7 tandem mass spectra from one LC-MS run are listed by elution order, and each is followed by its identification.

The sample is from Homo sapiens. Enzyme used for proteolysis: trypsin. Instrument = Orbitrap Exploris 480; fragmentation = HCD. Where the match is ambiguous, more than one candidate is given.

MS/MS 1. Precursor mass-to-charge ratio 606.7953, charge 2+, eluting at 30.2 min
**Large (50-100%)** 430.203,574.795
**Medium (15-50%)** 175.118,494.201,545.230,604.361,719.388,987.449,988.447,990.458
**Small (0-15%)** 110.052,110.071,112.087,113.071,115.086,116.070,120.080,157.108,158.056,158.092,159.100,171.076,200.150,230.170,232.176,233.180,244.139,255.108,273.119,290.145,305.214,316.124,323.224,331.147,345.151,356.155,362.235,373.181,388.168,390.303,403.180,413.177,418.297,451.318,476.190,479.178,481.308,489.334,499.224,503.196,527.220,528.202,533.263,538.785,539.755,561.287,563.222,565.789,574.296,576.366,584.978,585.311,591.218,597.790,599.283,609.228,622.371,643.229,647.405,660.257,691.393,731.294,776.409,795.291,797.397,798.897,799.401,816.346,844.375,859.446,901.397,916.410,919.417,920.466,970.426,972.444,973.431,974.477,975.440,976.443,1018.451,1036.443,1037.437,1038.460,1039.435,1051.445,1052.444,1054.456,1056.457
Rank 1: [TMTpro]-LADDGM[Oxidation]DR
Reliability: firm, 99%
Alternatives: none
Mods: a TMTpro tag on the N-terminus and oxidation on M6; Explained intensity: 62%; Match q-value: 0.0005; Precursor neutral mass: 1211.576 Da; Order not shown by the fragments: none
Labelled peaks:
m/z 574.795: precursor-CH4SO²⁺
m/z 430.203: y4-CH4SO
m/z 175.118: y1
m/z 545.230: y5-CH4SO
m/z 719.388: b4
m/z 604.361: b3
m/z 494.201: y4
m/z 418.297: b1
m/z 609.228: y5
m/z 776.409: b5
m/z 691.393: a4
m/z 974.477: b7-CH4SO
m/z 290.145: y2
m/z 305.214: intact tag
m/z 489.334: b2
m/z 731.294: y7-CH4SO
m/z 390.303: a1
m/z 158.092: y1-NH3
m/z 273.119: y2-NH3
m/z 112.087: imm. R-NH3
m/z 597.790: precursor-H2O²⁺
m/z 660.257: y6-CH4SO
m/z 859.446: b6-CH4SO
m/z 591.218: y5-H2O
m/z 576.366: a3
m/z 795.291: y7
m/z 373.181: y3-CH4SO
m/z 476.190: y4-H2O
m/z 157.108: y1-H2O

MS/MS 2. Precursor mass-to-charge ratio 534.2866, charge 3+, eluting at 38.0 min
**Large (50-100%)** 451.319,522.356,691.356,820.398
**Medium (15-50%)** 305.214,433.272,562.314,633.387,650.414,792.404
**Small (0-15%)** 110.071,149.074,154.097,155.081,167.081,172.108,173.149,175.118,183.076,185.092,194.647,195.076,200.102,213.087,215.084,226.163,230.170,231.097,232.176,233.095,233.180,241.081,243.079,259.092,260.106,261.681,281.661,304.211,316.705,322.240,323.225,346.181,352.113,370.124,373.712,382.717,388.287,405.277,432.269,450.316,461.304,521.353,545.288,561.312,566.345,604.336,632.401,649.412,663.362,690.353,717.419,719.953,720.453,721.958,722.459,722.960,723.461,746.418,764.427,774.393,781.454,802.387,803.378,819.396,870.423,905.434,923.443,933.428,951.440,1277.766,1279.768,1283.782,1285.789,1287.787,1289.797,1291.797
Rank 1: [TMTpro]-QEEEMQAK[TMTpro]
Reliability: firm, 99%
Alternatives: none
Mods: a TMTpro tag on the N-terminus and a TMTpro tag on K8; Explained intensity: 74%; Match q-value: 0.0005; Precursor neutral mass: 1599.838 Da; Order not shown by the fragments: none
Labelled peaks:
m/z 820.398: b4
m/z 522.356: y2
m/z 451.319: y1
m/z 691.356: b3
m/z 562.314: b2
m/z 433.272: b1
m/z 792.404: a4
m/z 633.387: y3-NH3
m/z 305.214: intact tag
m/z 650.414: y3
m/z 241.081: internal EE-H2O
m/z 951.440: b5
m/z 663.362: a3
m/z 260.106: internal MQ
m/z 259.092: internal EE
m/z 802.387: b4-H2O
m/z 405.277: a1
m/z 923.443: a5
m/z 781.454: y4
m/z 545.288: b2-NH3
m/z 632.401: y3-H2O
m/z 226.163: y1²⁺
m/z 172.108: internal QA-CO
m/z 803.378: b4-NH3
m/z 200.102: internal QA
m/z 933.428: b5-H2O
m/z 261.681: y2²⁺
m/z 231.097: internal EE-CO
m/z 382.717: y4-NH3²⁺
m/z 764.427: y4-NH3

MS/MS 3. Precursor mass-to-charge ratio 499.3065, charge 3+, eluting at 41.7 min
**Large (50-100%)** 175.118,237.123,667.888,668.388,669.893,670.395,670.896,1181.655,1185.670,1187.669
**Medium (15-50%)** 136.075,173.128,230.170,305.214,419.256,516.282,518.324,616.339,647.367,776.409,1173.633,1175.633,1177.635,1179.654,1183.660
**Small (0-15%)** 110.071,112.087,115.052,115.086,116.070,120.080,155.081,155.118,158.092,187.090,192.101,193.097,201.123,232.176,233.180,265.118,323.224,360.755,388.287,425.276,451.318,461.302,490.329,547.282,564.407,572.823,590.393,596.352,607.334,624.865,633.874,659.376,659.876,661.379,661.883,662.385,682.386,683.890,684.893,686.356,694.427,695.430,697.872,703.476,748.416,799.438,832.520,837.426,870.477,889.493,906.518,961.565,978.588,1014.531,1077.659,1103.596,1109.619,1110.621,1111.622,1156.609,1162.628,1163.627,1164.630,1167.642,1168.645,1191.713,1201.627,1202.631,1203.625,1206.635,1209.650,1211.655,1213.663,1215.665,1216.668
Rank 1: [TMTpro]-NVEELK[TMTpro]R
Reliability: good, 90%
Alternatives: none
Mods: a TMTpro tag on the N-terminus and a TMTpro tag on K6; Explained intensity: 17%; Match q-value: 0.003; Precursor neutral mass: 1494.898 Da; Order not shown by the fragments: none
Labelled peaks:
m/z 175.118: y1
m/z 776.409: b4
m/z 647.367: b3
m/z 419.256: b1
m/z 518.324: b2
m/z 305.214: intact tag
m/z 425.276: y4²⁺
m/z 590.393: y2-NH3
m/z 360.755: y3²⁺
m/z 889.493: b5
m/z 158.092: y1-NH3
m/z 112.087: imm. R-NH3
m/z 703.476: y3-NH3
m/z 490.329: a2
m/z 978.588: y5
m/z 748.416: a4
m/z 832.520: y4-NH3
m/z 1077.659: y6
m/z 961.565: y5-NH3

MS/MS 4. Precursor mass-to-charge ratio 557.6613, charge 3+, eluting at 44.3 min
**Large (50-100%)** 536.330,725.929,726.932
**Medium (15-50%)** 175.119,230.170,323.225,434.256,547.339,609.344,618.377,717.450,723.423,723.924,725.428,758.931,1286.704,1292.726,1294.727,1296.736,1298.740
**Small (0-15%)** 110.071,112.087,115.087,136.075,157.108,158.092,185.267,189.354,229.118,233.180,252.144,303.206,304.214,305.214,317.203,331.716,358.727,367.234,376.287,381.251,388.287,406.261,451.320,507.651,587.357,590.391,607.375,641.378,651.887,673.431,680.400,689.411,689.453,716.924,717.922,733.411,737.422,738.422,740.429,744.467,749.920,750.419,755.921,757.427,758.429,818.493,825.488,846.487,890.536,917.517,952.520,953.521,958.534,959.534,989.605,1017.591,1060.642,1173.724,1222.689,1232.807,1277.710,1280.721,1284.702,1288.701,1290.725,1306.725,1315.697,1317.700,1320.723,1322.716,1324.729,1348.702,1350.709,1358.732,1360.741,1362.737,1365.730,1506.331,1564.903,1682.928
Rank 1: [TMTpro]-ELAVEAM[Oxidation]K[TMTpro]R
Reliability: good, 90%
Alternatives: none
Mods: a TMTpro tag on the N-terminus, oxidation on M7 and a TMTpro tag on K8; Explained intensity: 28%; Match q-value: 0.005; Precursor neutral mass: 1669.962 Da; Order not shown by the fragments: none
Labelled peaks:
m/z 536.330: precursor-CH4SO³⁺
m/z 618.377: b3
m/z 175.119: y1
m/z 717.450: b4
m/z 434.256: b1
m/z 547.339: b2
m/z 846.487: b5
m/z 305.214: intact tag
m/z 1060.642: y7-CH4SO
m/z 890.536: y5-CH4SO
m/z 989.605: y6-CH4SO
m/z 158.092: y1-NH3
m/z 689.453: a4
m/z 1173.724: y8-CH4SO
m/z 112.087: imm. R-NH3
m/z 737.422: y3-NH3
m/z 157.108: y1-H2O
m/z 818.493: a5
m/z 917.517: b6
m/z 825.488: y4
m/z 406.261: a1
m/z 304.214: y2²⁺

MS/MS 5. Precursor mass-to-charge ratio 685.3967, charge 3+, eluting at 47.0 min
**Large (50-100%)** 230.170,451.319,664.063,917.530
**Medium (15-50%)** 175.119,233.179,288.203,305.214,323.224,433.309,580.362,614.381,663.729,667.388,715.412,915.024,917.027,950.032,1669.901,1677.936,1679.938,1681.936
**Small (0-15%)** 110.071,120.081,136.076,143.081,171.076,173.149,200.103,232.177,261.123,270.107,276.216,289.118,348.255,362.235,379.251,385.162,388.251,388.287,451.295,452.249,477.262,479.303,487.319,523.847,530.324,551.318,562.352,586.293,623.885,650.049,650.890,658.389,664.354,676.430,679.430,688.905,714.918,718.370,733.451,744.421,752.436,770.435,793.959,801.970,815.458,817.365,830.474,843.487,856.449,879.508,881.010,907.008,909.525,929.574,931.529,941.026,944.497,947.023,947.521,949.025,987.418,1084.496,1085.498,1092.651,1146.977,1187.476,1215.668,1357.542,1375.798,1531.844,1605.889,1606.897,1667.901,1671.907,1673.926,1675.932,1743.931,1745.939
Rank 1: [TMTpro]-M[Oxidation]VQEAEK[TMTpro]YK[TMTpro]
Reliability: good, 90%
Alternatives: none
Mods: a TMTpro tag on the N-terminus, oxidation on M1, a TMTpro tag on K7 and a TMTpro tag on K9; Explained intensity: 25%; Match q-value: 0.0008; Precursor neutral mass: 2053.168 Da; Order not shown by the fragments: A5-E6
Labelled peaks:
m/z 664.063: precursor-CH4SO³⁺
m/z 451.319: y1
m/z 305.214: intact tag
m/z 433.309: y1-H2O
m/z 614.381: y2
m/z 944.497: b6-CH4SO
m/z 744.421: b4-CH4SO
m/z 623.885: y5²⁺
m/z 452.249: b1
m/z 801.970: y8²⁺
m/z 752.436: y7²⁺
m/z 136.076: imm. Y
m/z 1375.798: y6
m/z 815.458: b5-CH4SO
m/z 523.847: y3²⁺
m/z 551.318: b2
m/z 487.319: b2-CH4SO

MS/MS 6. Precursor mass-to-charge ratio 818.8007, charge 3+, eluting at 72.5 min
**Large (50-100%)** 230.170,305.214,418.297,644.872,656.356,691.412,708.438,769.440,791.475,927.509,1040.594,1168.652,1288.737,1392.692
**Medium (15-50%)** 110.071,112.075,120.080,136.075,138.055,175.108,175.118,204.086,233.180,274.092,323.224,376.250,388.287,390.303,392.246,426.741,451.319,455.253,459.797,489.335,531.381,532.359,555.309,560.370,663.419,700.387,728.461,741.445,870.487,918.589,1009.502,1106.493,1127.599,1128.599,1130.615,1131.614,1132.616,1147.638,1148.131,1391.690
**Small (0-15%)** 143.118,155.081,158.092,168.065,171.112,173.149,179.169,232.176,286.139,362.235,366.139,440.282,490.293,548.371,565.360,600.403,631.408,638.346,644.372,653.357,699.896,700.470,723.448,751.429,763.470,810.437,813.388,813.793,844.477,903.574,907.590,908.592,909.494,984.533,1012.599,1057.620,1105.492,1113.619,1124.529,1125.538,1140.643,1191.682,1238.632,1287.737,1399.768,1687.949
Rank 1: [TMTpro]-ALAAK[TMTpro]PGLDTYSLGGGGAAR
Reliability: good, 90%
Alternatives: none
Mods: a TMTpro tag on the N-terminus and a TMTpro tag on K5; Explained intensity: 18%; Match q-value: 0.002; Precursor neutral mass: 2453.380 Da; Order not shown by the fragments: P6-L8, T10-A19
Labelled peaks:
m/z 305.214: intact tag
m/z 1392.692: y15 iso1
m/z 175.118: y1
m/z 1391.690: y15
m/z 1009.502: y11
m/z 136.075: imm. Y
m/z 532.359: b5²⁺
m/z 376.250: b1
m/z 560.370: b3
m/z 489.335: b2
m/z 631.408: b4
m/z 723.448: b9²⁺
m/z 1140.643: b19²⁺
m/z 1124.529: y12
m/z 158.092: y1-NH3

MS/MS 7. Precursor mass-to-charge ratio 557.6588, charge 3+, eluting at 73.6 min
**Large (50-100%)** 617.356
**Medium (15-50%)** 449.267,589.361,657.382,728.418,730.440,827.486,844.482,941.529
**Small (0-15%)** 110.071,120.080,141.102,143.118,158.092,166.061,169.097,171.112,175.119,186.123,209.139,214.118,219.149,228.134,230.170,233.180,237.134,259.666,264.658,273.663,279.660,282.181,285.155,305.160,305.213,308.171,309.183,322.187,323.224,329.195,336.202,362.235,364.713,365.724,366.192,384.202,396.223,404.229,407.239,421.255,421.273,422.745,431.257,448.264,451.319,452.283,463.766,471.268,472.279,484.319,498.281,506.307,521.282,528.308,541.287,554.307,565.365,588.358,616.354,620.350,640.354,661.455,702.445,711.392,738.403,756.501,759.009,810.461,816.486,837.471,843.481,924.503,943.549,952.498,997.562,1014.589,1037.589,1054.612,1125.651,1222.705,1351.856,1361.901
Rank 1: [TMTpro]-GSPAINVAVHVFR
Reliability: firm, 99%
Alternatives: none
Mods: a TMTpro tag on the N-terminus; Explained intensity: 85%; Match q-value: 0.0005; Precursor neutral mass: 1669.955 Da; Order not shown by the fragments: none
Labelled peaks:
m/z 617.356: b4
m/z 728.418: y6
m/z 449.267: b2
m/z 941.529: y8
m/z 657.382: y5
m/z 730.440: b5
m/z 844.482: b6
m/z 827.486: y7
m/z 589.361: a4
m/z 110.071: imm. H
m/z 175.119: y1
m/z 237.134: internal VH
m/z 279.660: y4²⁺
m/z 421.255: y3
m/z 431.257: b2-H2O
m/z 308.171: internal AVH
m/z 186.123: internal NV-CO
m/z 228.134: internal IN
m/z 322.187: y2
m/z 541.287: y4-NH3
m/z 209.139: internal VH-CO
m/z 407.239: internal VAVH
m/z 1054.612: y9
m/z 924.503: y8-NH3
m/z 362.235: b1
m/z 702.445: a5
m/z 214.118: internal NV
m/z 711.392: y6-NH3
m/z 336.202: internal VHV
m/z 169.097: internal PA
m/z 1222.705: y11
m/z 143.118: internal VA-CO
m/z 364.713: y6²⁺
m/z 943.549: b7
m/z 285.155: internal NVA
m/z 329.195: y5²⁺
m/z 421.273: a2
m/z 141.102: internal PA-CO
m/z 1125.651: y10
m/z 1014.589: b8
m/z 305.213: intact tag
m/z 816.486: a6
m/z 171.112: internal VA
m/z 120.080: imm. F
m/z 305.160: y2-NH3
m/z 158.092: y1-NH3
m/z 1037.589: y9-NH3
m/z 471.268: y8²⁺
m/z 404.229: y3-NH3
m/z 640.354: y5-NH3
m/z 528.308: b3-H2O
m/z 282.181: internal PAI
m/z 810.461: y7-NH3
m/z 384.202: internal HVF
m/z 997.562: b8-NH3
m/z 396.223: internal PAIN